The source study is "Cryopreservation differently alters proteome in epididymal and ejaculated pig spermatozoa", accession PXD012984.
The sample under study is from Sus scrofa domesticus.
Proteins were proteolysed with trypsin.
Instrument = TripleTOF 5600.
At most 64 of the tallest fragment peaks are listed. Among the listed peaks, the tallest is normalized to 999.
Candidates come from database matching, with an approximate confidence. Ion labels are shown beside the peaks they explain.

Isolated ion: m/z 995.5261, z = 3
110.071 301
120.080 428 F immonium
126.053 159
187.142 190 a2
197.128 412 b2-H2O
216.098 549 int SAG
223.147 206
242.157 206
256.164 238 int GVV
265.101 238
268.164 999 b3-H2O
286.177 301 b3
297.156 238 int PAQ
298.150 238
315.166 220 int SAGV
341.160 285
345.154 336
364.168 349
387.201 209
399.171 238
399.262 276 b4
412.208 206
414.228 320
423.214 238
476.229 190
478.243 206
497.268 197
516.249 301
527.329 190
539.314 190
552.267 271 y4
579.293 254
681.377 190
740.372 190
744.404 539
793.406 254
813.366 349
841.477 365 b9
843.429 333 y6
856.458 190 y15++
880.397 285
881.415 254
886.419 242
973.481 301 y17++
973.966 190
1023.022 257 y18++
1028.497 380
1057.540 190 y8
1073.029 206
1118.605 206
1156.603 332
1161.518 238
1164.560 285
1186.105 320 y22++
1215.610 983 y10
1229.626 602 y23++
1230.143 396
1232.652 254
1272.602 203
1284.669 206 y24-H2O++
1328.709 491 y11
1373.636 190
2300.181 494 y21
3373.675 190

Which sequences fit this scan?
ITALQSAGVVVSM[+15.9949]SPAQLGTTIYKEFEK
Est. probability: 99%
Other candidates: none

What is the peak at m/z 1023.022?
The peak at m/z 1023.022 comes from y18++, that is, the last 18 residues (VSMSPAQLGTTIYKEFEK), charge 2+.